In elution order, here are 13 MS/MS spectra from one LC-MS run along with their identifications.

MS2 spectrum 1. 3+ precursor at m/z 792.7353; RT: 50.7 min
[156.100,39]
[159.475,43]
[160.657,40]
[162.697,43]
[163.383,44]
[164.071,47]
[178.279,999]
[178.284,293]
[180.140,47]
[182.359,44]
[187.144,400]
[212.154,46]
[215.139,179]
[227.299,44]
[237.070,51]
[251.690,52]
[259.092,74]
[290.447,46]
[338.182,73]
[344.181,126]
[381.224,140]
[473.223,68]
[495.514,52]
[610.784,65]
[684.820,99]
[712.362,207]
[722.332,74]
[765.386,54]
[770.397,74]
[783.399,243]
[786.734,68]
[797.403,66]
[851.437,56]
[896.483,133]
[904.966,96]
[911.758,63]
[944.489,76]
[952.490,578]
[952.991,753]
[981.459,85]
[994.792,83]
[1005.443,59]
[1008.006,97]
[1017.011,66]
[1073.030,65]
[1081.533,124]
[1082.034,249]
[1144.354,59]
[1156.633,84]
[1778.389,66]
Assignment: TLEEPPEHC[+71.0371]IFILATTEPHK (0.90)
From protein: DNA polymerase III subunit tau (dnaX, P09122)
Residues: 142-161
Measured neutral mass: 2375.184 Da
Explained peaks: y3 +PHK 381.224 | y6 +TTE 712.362 | y7 +A 783.399 | y8 +L 896.483 | y10 +FI 1156.633 | y16++ 952.490 | y17++ +E 1017.011 | y18++ +E 1081.533 | b2 +TL 215.139 | b3 +E 344.181 | b4 +E 473.223 | b10++ 610.784 | b13++ +FIL 797.403 | y7-H2O 765.386 | y17-H2O++ 1008.006 | a2 187.144 | precursor-H2O+++ 786.734 | int EE 259.092 | y16++ 13C 952.991 | y18++ 13C 1082.034

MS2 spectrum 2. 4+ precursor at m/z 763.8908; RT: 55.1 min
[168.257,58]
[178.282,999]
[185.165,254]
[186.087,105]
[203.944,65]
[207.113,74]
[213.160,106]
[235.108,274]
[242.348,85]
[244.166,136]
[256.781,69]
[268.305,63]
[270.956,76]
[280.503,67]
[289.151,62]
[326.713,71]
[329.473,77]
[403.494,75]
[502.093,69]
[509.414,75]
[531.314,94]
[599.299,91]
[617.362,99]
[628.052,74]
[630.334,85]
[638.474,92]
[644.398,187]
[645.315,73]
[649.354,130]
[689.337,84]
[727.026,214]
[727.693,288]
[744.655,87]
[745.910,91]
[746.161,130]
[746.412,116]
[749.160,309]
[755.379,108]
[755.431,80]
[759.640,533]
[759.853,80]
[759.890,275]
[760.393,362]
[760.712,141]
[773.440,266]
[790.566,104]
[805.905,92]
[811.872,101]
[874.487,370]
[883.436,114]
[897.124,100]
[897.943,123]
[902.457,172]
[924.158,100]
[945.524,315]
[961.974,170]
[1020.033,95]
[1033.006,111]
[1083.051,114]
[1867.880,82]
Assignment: YALPNSEVM[Oxidation]IHQPLGGAQGQATEIEIAAK (0.90)
Modifications: oxidation on M9
Calculated monoisotopic mass: 3051.5335 Da
Mass error: +0.2 ppm
Matched intensity: 33%
From protein: ATP-dependent Clp protease proteolytic subunit (clpP, P80244)
Residues: 113-141
Measured neutral mass: 3051.534 Da
Residues the ladder does not order: Y1-A2, P4-A17, G19-Q20, E25-K29
Explained peaks: y5 531.314 | y6 +I 644.398 | y7 +E 773.440 | y8 +T 874.487 | y9 +A 945.524 | y26+++ 902.457 | b2 +YA 235.108 | b17++ 897.943 | b18++ +Q 961.974 | y7-H2O 755.431 | a2 207.113 | precursor-NH3++++ 759.640 | int GGA 186.087 | precursor-NH3++++ 13C 759.890

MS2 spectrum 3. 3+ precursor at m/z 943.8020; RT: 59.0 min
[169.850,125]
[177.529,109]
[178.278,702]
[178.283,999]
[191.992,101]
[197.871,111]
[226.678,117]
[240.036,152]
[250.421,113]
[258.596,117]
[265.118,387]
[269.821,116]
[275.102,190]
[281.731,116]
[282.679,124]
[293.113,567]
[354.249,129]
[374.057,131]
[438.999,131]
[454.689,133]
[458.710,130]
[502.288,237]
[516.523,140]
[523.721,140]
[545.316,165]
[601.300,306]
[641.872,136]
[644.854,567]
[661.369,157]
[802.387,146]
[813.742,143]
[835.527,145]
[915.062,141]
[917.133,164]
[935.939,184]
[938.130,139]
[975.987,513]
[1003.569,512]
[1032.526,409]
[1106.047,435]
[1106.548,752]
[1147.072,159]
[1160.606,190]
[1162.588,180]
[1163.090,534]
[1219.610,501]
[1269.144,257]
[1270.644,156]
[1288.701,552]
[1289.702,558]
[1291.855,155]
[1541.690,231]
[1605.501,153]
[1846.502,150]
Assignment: EYVNLM[Oxidation]INQEYQPSTPTFLNAGRK (0.90)
Modifications: oxidation on M6
Calculated monoisotopic mass: 2828.3803 Da
Mass error: +1.4 ppm
Matched intensity: 53%
From protein: Ribonucleoside-diphosphate reductase subunit alpha (nrdE, P50620)
Residues: 139-162
Measured neutral mass: 2828.384 Da
Residues the ladder does not order: E1-Y2, N8-Q12, P13-T15, P16-L19, N20-K24
Explained peaks: y5 545.316 | y9 1003.569 | y9++ 502.288 | y12 +PST 1288.701 | y12++ 644.854 | y17++ 975.987 | y18++ +I 1032.526 | y19++ +M[Oxidation] 1106.047 | y20++ +L 1162.588 | y21++ +N 1219.610 | y22++ +V 1269.144 | b2 +EY 293.113 | b12 1541.690 | b2-H2O 275.102 | b5-H2O 601.300 | a2 265.118 | precursor-NH3+++ 938.130 | y19++ 13C 1106.548 | y12 13C 1289.702

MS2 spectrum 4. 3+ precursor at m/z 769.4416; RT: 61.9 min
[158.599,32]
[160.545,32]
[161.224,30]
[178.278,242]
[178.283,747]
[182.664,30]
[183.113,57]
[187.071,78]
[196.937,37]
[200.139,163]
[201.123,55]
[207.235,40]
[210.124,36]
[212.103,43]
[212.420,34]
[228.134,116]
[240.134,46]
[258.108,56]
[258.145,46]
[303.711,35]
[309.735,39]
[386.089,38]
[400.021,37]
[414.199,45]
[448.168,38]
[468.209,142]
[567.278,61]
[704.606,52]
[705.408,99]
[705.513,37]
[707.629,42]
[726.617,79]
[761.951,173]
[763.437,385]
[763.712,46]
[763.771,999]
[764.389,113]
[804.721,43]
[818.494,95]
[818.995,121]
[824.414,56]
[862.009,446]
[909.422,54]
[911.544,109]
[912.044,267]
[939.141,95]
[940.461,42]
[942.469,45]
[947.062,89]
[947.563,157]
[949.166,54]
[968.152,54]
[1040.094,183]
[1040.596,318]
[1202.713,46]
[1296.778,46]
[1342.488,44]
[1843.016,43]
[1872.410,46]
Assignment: QVGEAVSILNLTPRAASPIIEK (0.90)
Modifications: none
Calculated monoisotopic mass: 2305.3005 Da
Mass error: +1.1 ppm
Matched intensity: 59%
From protein: Large ribosomal subunit protein uL22 (rplV, P42060)
Residues: 28-49
Measured neutral mass: 2305.303 Da
Residues the ladder does not order: Q1-V2, G3-E4, N10-K22
Explained peaks: y13++ 705.408 | y14++ +L 761.951 | y15++ +I 818.494 | y16++ +S 862.009 | y17++ +V 911.544 | y18++ +A 947.062 | y20++ +GE 1040.094 | b2 +QV 228.134 | b4 +GE 414.199 | y2-H2O 258.145 | b2-H2O 210.124 | b5-NH3 468.209 | b6-NH3 567.278 | a2 200.139 | precursor-H2O+++ 763.437 | precursor-NH3+++ 763.771 | int SI-H2O 183.113 | int GE 187.071 | int SI 201.123 | int GEA 258.108 | y15++ 13C 818.995 | y18++ 13C 947.563 | y20++ 13C 1040.596

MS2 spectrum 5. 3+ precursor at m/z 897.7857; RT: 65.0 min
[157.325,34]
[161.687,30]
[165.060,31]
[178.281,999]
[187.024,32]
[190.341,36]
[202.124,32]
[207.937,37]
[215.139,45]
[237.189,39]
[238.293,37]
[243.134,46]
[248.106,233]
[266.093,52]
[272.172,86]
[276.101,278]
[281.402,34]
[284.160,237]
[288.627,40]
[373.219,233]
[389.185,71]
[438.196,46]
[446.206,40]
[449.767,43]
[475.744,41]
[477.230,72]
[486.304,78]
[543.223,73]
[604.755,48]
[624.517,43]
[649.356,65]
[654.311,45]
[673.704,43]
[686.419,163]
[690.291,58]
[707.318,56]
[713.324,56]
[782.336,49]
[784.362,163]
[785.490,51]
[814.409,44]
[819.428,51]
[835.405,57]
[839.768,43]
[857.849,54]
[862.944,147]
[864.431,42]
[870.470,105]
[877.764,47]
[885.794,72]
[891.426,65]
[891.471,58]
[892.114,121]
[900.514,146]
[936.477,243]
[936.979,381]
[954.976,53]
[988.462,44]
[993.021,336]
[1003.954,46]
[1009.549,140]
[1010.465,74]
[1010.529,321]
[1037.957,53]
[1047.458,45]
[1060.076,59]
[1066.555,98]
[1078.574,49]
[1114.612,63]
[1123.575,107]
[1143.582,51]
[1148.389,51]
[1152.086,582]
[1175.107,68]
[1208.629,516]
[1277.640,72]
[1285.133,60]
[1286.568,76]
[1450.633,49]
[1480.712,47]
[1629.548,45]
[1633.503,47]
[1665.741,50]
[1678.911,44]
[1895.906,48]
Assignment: TC[+71.0371]LGNFLFSGDDVLKPVHSLSGGEK (0.90)
From protein: Putative ATP-binding protein YdiF (ydiF, O05519)
Residues: 426-450
Measured neutral mass: 2690.335 Da
Explained peaks: y5 477.230 | y8 +HSL 814.409 | y10 +PV 1010.529 | y16++ 819.428 | y17++ +S 862.944 | y18++ +F 936.477 | y19++ +L 993.021 | y20++ +F 1066.555 | y21++ +N 1123.575 | y22++ +G 1152.086 | y23++ +L 1208.629 | b2 +TC[+71.0371] 276.101 | b3 +L 389.185 | b4 +G 446.206 | b6 +NF 707.318 | y22-NH3++ 1143.582 | b5-NH3 543.223 | b6-NH3 690.291 | a2 248.106 | precursor-NH3+++ 892.114 | y18++ 13C 936.979

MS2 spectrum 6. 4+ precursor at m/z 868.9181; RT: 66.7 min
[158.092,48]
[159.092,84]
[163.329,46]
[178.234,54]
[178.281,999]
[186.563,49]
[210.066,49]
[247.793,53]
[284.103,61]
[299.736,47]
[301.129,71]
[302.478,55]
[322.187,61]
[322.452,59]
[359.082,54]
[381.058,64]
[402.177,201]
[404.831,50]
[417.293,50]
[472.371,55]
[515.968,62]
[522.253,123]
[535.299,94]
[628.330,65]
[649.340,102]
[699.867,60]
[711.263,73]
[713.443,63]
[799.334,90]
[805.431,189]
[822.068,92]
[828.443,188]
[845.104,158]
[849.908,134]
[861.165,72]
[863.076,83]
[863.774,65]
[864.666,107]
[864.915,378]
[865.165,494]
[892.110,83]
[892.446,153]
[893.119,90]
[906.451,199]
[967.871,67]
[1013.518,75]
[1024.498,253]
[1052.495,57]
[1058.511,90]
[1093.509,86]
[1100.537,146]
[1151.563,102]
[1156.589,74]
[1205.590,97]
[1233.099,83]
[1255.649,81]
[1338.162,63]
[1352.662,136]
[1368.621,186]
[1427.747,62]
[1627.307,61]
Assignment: WNTPEGNPLYTC[+71.0371]TIITTKPNELMEDIHDR (0.90)
From protein: Abasic site processing protein YoqW (yoqW, O31916)
Residues: 137-165
Measured neutral mass: 3471.643 Da
Explained peaks: y11 1368.621 | y14++ +TTK 849.908 | y15++ +I 906.451 | y17++ +TI 1013.518 | y18++ +C[+71.0371] 1100.537 | y20+++ +YT 822.068 | y22+++ +PL 892.110 | y26+++ 1024.498 | b2 +WN 301.129 | b3 +T 402.177 | b7 799.334 | y1-NH3 158.092 | b2-NH3 284.103 | precursor-NH3++++ 864.666 | Imm-W 159.092 | precursor-NH3++++ 13C 864.915 | precursor-NH3++++ 13C2 865.165 | y22+++ 13C 892.446

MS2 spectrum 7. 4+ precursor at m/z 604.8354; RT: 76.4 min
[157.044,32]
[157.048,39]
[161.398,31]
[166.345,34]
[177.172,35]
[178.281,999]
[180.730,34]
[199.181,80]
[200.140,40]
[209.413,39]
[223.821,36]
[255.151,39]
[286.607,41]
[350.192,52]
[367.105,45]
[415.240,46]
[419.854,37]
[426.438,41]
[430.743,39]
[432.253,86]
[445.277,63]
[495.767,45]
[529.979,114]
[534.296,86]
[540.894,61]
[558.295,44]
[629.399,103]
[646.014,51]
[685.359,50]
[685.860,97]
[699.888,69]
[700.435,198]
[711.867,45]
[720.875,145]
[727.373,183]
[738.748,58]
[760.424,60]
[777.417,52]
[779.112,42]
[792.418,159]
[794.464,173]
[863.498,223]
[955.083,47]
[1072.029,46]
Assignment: AAREEGILGGISSGAAIYAALQVAK (0.90)
Modifications: none
Calculated monoisotopic mass: 2415.3122 Da
Mass error: +0.1 ppm
Matched intensity: 33%
From protein: Cysteine synthase (cysK, P37887)
Residues: 256-280
Measured neutral mass: 2415.312 Da
Residues the ladder does not order: A1-I7, L8-G9, G10-I11, S12-A15, A20-L21, Q22-K25
Explained peaks: y4 445.277 | y6 +AL 629.399 | y7 +A 700.435 | y8 +Y 863.498 | y8++ 432.253 | y16++ 760.424 | b7 727.373 | b11++ 534.296 | b15++ 685.359 | b16++ +A 720.875 | b17++ +I 777.417 | y2-H2O 200.140 | b16-H2O++ 711.867

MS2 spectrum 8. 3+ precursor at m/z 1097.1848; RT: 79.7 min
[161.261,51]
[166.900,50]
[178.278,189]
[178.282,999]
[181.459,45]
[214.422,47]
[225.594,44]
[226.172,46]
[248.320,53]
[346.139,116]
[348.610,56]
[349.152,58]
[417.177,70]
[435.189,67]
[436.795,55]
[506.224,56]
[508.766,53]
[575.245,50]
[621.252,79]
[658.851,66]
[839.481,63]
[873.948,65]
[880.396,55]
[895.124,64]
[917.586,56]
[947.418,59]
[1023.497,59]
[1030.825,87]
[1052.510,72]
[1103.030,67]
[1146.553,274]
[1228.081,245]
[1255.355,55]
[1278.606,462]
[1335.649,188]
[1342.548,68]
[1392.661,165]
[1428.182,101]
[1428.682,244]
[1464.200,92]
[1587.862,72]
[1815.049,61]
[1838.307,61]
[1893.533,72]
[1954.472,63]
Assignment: EAYAADITYSTNNELGFDYLRDNMVLYK (0.90)
Modifications: none
Calculated monoisotopic mass: 3288.5285 Da
Mass error: +1.2 ppm
Matched intensity: 41%
From protein: Protein translocase subunit SecA (secA, P28366)
Residues: 166-193
Measured neutral mass: 3288.533 Da
Residues the ladder does not order: E1-A4, N12-E14, L15-K28
Explained peaks: y14++ 873.948 | y17++ +NNE 1052.510 | y18++ +T 1103.030 | y19++ +S 1146.553 | y20++ +Y 1228.081 | y21++ +T 1278.606 | y23++ +DI 1392.661 | y24++ +A 1428.182 | b4 435.189 | b5 +A 506.224 | b6 +D 621.252 | b3-H2O 346.139 | b4-H2O 417.177 | y24++ 13C 1428.682

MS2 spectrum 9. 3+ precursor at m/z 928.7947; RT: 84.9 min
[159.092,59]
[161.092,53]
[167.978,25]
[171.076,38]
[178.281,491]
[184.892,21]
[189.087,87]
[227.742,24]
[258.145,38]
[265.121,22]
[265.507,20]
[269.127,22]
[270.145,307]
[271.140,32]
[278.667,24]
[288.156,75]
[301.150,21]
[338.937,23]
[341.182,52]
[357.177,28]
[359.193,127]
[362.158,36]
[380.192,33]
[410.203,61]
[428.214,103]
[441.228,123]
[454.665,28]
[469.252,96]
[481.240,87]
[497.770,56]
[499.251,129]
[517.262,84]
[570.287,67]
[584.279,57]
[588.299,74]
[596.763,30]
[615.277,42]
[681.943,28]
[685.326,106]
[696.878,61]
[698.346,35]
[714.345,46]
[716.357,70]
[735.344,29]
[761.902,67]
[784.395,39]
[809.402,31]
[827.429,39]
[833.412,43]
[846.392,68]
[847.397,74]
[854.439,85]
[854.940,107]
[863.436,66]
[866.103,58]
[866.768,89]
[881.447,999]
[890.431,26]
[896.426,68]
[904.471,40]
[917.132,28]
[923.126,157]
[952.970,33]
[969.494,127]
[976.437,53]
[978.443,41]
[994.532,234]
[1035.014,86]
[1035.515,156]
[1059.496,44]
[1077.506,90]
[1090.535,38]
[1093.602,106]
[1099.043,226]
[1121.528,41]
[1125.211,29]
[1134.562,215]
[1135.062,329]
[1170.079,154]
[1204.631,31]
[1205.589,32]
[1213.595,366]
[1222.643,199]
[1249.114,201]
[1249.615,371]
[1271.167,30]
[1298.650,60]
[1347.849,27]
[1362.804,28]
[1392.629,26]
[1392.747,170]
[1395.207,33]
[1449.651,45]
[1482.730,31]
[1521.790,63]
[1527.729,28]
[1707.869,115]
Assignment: TSVASAAQMMVWEGIEVLPVTDGHQK (0.99)
Modifications: none
Calculated monoisotopic mass: 2783.3622 Da
Mass error: +0.0 ppm
Matched intensity: 78%
From protein: Uncharacterized protein YtoI (ytoI, O34921)
Residues: 267-292
Measured neutral mass: 2783.362 Da
Residues the ladder does not order: T1-S2, G23-K26
Explained peaks: y4 469.252 | y5 +D 584.279 | y6 +T 685.326 | y7 +V 784.395 | y8 +P 881.447 | y8++ 441.228 | y9 +L 994.532 | y9++ 497.770 | y10 +V 1093.602 | y11 +E 1222.643 | y13 +GI 1392.747 | y13++ 696.878 | y14 +E 1521.790 | y15 +W 1707.869 | y15++ 854.439 | y17++ +MV 969.494 | y18++ +M 1035.014 | y19++ +Q 1099.043 | y20++ +A 1134.562 | y21++ +A 1170.079 | y22++ +S 1213.595 | y23++ +A 1249.114 | y24++ +V 1298.650 | y24+++ 866.103 | b2 +TS 189.087 | b3 +V 288.156 | b4 +A 359.193 | b6 +SA 517.262 | b7 +A 588.299 | b8 +Q 716.357 | b9 +M 847.397 | b10 +M 978.443 | b11 +V 1077.506 | b13 +WE 1392.629 | b14 +G 1449.651 | y2-NH3 258.145 | y8-H2O 863.436 | y11-H2O 1204.631 | y19-NH3++ 1090.535 | b2-H2O 171.076 | b3-H2O 270.145 | b4-H2O 341.182 | b5-H2O 428.214 | b6-H2O 499.251 | b7-H2O 570.287 | b8-H2O 698.346 | b11-H2O 1059.496 | a2 161.092 | precursor-NH3+++ 923.126 | int AAQ 271.140 | int ASAA 301.150 | int MMV 362.158 | Imm-W 159.092 | y15++ 13C 854.940 | y18++ 13C 1035.515 | y20++ 13C 1135.062 | y23++ 13C 1249.615

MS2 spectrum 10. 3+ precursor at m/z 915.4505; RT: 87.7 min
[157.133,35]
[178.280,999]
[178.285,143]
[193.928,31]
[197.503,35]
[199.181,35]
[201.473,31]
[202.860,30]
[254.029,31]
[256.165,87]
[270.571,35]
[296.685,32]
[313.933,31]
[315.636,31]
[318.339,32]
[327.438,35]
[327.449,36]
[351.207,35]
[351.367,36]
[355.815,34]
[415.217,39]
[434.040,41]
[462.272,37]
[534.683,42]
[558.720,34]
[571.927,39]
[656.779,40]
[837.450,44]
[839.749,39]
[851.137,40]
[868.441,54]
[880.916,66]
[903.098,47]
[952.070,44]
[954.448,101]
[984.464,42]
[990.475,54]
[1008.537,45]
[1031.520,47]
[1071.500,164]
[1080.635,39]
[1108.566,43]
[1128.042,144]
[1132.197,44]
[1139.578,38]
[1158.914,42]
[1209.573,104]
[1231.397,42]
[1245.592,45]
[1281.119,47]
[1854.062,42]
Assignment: ALAAYLYAFYEEGAELTPQHLM[Oxidation]AR (0.90)
Modifications: oxidation on M22
Calculated monoisotopic mass: 2743.3316 Da
Mass error: -0.7 ppm
Matched intensity: 24%
From protein: DNA primase (dnaG, P05096)
Residues: 503-526
Measured neutral mass: 2743.330 Da
Residues the ladder does not order: A1-A3, Y7-A8, Y10-T17, P18-R24
Explained peaks: y7 868.441 | y15++ 880.916 | y16++ +F 954.448 | y18++ +YA 1071.500 | y19++ +L 1128.042 | y20++ +Y 1209.573 | b3 +ALA 256.165 | b8 837.450 | a2 157.133 | int AELT 415.217

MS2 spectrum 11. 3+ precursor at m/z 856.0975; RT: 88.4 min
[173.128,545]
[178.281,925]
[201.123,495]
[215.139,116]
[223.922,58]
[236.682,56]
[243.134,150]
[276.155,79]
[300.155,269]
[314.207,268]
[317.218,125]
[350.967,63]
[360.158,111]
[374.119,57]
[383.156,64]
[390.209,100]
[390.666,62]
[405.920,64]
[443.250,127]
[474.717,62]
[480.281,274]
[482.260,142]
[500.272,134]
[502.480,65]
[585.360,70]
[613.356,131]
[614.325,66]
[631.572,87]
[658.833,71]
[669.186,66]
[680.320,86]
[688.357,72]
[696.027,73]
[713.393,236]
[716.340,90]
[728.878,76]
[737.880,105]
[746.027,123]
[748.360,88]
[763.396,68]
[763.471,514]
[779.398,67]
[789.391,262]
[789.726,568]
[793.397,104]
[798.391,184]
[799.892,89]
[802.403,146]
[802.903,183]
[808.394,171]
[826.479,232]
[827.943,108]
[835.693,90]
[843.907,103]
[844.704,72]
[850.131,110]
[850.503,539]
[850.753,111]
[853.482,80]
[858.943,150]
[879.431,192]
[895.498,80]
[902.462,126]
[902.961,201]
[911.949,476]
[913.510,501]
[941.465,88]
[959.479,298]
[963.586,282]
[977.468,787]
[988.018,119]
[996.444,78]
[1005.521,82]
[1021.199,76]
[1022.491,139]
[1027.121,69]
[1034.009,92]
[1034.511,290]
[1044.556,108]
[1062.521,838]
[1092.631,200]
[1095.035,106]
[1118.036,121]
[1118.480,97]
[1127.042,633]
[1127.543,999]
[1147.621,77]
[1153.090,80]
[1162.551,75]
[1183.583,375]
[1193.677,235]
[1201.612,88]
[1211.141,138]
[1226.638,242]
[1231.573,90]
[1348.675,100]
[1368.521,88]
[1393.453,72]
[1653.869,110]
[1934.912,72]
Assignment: SIIEGIMLDVM[Oxidation]FELPSRDDIEK (0.99)
Modifications: oxidation on M11
Calculated monoisotopic mass: 2565.2706 Da
Mass error: +0.0 ppm
Matched intensity: 44%
From protein: ATP-dependent Clp protease ATP-binding subunit ClpX (clpX, P50866)
Residues: 368-389
Measured neutral mass: 2565.271 Da
Residues the ladder does not order: S1-I2, L8-V10, E13-L14, P15-I20, E21-K22
Explained peaks: y2 +EK 276.155 | y8 959.479 | y10 +EL 1201.612 | y11 +F 1348.675 | y12++ +M[Oxidation] 748.360 | y15++ +LDV 911.949 | y16++ +M 977.468 | y17++ +I 1034.009 | y18++ +G 1062.521 | y19++ +E 1127.042 | y20++ +I 1183.583 | y20+++ 789.391 | b2 +SI 201.123 | b3 +I 314.207 | b4 +E 443.250 | b5 +G 500.272 | b6 +I 613.356 | y8-H2O 941.465 | y19-H2O++ 1118.036 | b5-H2O 482.260 | a2 173.128 | a6 585.360 | int IEG 300.155 | int MLD 360.158 | y20+++ 13C 789.726 | y19++ 13C 1127.543

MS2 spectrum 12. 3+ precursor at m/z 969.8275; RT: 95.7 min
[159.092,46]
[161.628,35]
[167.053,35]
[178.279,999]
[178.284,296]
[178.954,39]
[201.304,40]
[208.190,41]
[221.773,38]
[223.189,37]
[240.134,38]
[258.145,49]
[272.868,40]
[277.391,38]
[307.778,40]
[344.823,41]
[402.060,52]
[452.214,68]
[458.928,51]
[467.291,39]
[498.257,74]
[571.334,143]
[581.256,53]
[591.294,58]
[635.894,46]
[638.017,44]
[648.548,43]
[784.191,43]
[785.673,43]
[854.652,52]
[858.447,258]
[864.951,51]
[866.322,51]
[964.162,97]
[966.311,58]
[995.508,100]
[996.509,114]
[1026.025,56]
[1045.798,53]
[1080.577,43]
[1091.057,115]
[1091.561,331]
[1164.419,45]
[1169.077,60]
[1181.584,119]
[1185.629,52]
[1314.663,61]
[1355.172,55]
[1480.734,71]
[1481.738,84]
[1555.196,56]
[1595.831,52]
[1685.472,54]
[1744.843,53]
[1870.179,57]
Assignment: [Gln->pyro-Glu]-QAVSTEKPDVYILGEIWHSAEPWLR (0.90)
Modifications: cyclisation to pyroglutamate on the N-terminus
Calculated monoisotopic mass: 2906.4603 Da
Mass error: +0.1 ppm
Matched intensity: 33%
Measured neutral mass: 2906.461 Da
Residues the ladder does not order: Q1-K7, P8-I12, G14-I16, S19-E21, P22-R25
Explained peaks: y4 571.334 | y7 +SAE 858.447 | y8 +H 995.508 | y8++ 498.257 | y9 +W 1181.584 | y9++ 591.294 | y12 +GEI 1480.734 | y18++ 1091.057 | b12 1314.663 | b21++ 1169.077 | b5-H2O 452.214 | b6-H2O 581.256 | precursor-NH3+++ 964.162 | int AVS-H2O 240.134 | int AVS 258.145 | Imm-W 159.092 | y8 13C 996.509 | y12 13C 1481.738

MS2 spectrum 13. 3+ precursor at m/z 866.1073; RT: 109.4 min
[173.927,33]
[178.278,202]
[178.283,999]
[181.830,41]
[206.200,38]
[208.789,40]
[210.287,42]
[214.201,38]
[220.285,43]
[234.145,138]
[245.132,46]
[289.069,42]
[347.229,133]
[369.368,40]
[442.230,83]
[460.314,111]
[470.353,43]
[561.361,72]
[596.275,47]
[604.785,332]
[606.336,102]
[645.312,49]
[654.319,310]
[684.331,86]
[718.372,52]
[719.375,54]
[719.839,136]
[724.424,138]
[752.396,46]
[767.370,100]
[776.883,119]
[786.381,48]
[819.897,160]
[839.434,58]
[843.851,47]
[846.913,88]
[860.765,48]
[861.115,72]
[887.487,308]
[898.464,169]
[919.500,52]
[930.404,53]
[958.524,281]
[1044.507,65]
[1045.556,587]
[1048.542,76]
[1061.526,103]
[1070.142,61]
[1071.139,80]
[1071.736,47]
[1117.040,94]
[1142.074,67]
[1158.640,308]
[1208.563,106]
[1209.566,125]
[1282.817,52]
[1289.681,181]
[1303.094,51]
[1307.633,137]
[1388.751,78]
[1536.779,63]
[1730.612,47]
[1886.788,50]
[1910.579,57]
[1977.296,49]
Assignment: LAEQNGATLYM[Oxidation]VMLSAYYTLLSK (0.99)
Modifications: oxidation on M11
Calculated monoisotopic mass: 2595.2964 Da
Mass error: +1.4 ppm
Matched intensity: 45%
From protein: Surfactin synthase subunit 1 (srfAA, P27206)
Residues: 1285-1307
Measured neutral mass: 2595.300 Da
Residues the ladder does not order: L1-E3, N5-A7, T8-L9, S22-K23
Explained peaks: y2 +SK 234.145 | y3 +L 347.229 | y4 +L 460.314 | y5 +T 561.361 | y6 +Y 724.424 | y7 +Y 887.487 | y8 +A 958.524 | y9 +S 1045.556 | y10 +L 1158.640 | y11 +M 1289.681 | y12 +V 1388.751 | y20++ 1142.074 | b4 442.230 | b7 +NGA 684.331 | b9 +TL 898.464 | b10 +Y 1061.526 | b11 +M[Oxidation] 1208.563 | b12 +V 1307.633 | b8-H2O 767.370 | b10-NH3 1044.507 | int ML 245.132 | b11 13C 1209.566

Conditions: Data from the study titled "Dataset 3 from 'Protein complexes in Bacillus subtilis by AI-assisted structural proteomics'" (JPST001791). Organism of origin: Bacillus subtilis subsp. subtilis str. 168. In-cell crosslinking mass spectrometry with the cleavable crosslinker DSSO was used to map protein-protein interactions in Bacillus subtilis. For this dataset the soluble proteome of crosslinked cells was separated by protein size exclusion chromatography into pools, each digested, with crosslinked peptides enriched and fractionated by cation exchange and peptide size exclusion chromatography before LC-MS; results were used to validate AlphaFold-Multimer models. The sample: strain: 168; material: cells, soluble proteome; treatment: in-cell crosslinking with DSSO; extract: crosslinked peptides enriched by cation exchange and size exclusion chromatography. The peptides come from proteins digested with trypsin. These spectra were measured on Orbitrap Fusion Lumos.